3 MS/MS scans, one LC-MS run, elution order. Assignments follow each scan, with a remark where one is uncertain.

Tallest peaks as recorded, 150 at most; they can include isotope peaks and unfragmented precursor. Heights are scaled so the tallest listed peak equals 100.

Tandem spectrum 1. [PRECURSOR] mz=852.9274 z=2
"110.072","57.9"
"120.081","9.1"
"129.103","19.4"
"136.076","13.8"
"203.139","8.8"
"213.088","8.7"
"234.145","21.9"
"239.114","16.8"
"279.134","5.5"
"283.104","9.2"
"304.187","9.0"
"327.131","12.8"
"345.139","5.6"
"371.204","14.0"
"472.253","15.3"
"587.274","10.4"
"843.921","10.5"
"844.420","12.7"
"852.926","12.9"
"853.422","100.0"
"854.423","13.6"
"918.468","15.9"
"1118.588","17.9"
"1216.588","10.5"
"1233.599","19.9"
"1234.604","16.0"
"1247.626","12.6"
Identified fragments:
y2 +SK: 234.15
y3 +H: 371.20
y4 +T: 472.25
y8: 918.47
y10 +SL: 1118.59
y11 +E: 1247.63
b3 +ETN: 345.14
b5 +LE: 587.27
b11: 1233.60
y1-H2O: 129.10
b2-H2O: 213.09
b3-H2O: 327.13
p-H2O 2+: 843.92
p-NH3 2+: 844.42
p 2+: 852.93
TH internal: 239.11
Imm-H: 110.07
b11 iso1: 1234.60
Best match: ETNLESLPLVDTHSK, carrying a sodium ion in place of a proton (+21.982 Da) at an undetermined site
Estimated probability: 90%

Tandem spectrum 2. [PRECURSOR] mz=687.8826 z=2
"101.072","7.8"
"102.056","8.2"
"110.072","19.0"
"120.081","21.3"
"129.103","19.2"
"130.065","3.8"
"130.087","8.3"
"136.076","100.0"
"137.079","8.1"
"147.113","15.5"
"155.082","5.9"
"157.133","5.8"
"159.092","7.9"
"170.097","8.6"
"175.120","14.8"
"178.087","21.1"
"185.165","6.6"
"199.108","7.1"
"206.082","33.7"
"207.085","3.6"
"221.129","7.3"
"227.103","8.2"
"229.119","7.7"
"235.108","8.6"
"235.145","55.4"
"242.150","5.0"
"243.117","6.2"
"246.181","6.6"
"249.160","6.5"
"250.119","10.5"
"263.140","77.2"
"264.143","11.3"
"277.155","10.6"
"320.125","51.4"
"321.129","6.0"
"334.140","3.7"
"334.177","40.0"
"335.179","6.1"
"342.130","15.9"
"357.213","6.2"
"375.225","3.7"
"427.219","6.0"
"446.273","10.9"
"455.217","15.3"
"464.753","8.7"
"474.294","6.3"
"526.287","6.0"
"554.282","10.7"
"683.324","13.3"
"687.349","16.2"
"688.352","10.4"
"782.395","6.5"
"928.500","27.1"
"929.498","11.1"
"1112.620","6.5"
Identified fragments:
y1 +K: 147.11
y2 +V: 246.18
y3 +E: 375.23
y4 +V: 474.29
y8: 928.50
y8 2+: 464.75
y10 +AL: 1112.62
b2 +VY: 263.14
b3 +A: 334.18
y1-H2O: 129.10
y1-NH3: 130.09
y3-H2O: 357.21
a2: 235.15
PE-CO internal: 199.11
PE internal: 227.10
DL internal: 229.12
YA internal: 235.11
PED internal: 342.13
LPED internal: 455.22
PEDLV internal: 554.28
PEDLVE internal: 683.32
Imm-E: 102.06
Imm-Y: 136.08
Imm-Y iso1: 137.08
b2 iso1: 264.14
b3 iso1: 335.18
y8 iso1: 929.50
Best match: VYALPEDLVEVK
Estimated probability: 99%

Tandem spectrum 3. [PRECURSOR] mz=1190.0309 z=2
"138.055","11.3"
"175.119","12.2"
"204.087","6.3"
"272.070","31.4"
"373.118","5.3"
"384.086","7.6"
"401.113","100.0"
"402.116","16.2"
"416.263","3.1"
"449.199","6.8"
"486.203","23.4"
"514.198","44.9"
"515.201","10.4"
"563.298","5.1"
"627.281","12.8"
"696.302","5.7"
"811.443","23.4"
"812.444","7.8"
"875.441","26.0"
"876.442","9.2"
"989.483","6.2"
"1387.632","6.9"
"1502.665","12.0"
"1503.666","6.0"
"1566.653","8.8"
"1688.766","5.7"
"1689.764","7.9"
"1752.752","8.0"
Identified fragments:
y1 +R: 175.12
y3 +QL: 416.26
y4 +M[+15.9949]: 563.30
y7 +PSQ: 875.44
y8 +N: 989.48
y13: 1566.65
y15 +SV: 1752.75
b2 +C[+57.0215]Q[-17.0265]: 272.07
b3 +E: 401.11
b4 +I: 514.20
b5 +L: 627.28
y7-CH4SO: 811.44
y12-CH4SO: 1387.63
y13-CH4SO: 1502.67
y15-CH4SO: 1688.77
b3-NH3: 384.09
b6-H2O: 696.30
a3: 373.12
a4: 486.20
b3 iso1: 402.12
b4 iso1: 515.20
y7-CH4SO iso1: 812.44
y7 iso1: 876.44
y13-CH4SO iso1: 1503.67
y15-CH4SO iso1: 1689.76
Best match: C[+57.0215]Q[-17.0265]EILSVDC[+57.0215]STNNPSQM[+15.9949]QLR
Estimated probability: 70%

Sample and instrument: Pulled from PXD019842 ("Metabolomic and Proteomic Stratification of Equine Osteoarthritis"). The sample under study is from Equus caballus. The sample: material: synovial fluid; extract: ProteoMiner depleted. Digestion was done with trypsin. The spectra were recorded on Q Exactive.